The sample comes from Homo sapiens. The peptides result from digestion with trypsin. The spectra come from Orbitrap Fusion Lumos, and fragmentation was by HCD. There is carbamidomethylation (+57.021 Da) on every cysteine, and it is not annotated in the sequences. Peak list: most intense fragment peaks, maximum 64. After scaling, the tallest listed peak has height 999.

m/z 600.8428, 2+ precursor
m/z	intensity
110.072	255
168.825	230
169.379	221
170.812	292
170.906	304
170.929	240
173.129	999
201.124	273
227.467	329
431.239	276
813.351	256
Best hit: VTNAALLSHFK
How sure: low, 60%
Next best: none
Matched peaks:
173.129: a2
431.239: y3
201.124: b2
110.072: immonium H